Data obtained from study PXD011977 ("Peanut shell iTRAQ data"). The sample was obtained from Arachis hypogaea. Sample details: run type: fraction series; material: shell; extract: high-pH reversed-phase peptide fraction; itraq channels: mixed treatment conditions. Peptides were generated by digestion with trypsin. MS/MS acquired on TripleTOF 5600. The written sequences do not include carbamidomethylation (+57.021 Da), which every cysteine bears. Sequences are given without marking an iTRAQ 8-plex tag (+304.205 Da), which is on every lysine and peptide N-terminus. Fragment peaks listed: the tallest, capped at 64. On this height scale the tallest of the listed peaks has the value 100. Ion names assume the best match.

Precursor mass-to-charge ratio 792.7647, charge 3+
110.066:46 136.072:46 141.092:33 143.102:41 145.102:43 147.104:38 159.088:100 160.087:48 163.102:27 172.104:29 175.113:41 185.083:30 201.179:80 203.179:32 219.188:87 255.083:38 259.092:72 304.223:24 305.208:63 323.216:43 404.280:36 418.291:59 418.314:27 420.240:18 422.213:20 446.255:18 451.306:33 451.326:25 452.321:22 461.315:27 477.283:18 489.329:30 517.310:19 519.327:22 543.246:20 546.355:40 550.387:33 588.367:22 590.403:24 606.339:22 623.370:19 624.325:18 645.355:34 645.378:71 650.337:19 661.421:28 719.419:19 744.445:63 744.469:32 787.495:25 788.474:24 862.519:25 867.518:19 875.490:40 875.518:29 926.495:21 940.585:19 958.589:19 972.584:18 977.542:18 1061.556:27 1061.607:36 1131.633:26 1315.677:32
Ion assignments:
m/z 418.291: b1+
m/z 489.329: b2+
m/z 517.310: y5+
m/z 546.355: b3+
m/z 624.325: y12++
m/z 645.378: y7+
m/z 744.445: y8+
m/z 875.490: y9+
m/z 1061.556: y10+
m/z 1315.677: b12+
Assignment: LAGPGSVGADGEWMVGAAIGTR
Confidence: very likely, 90%
Molecular formula: C96[13C]7H166N29[15N]O32S
Calculated monoisotopic mass: 2375.2210 Da
Precursor error: +21.5 ppm
Backbone bonds with an ion: 9 of 21
Precursor neutral mass: 2375.272 Da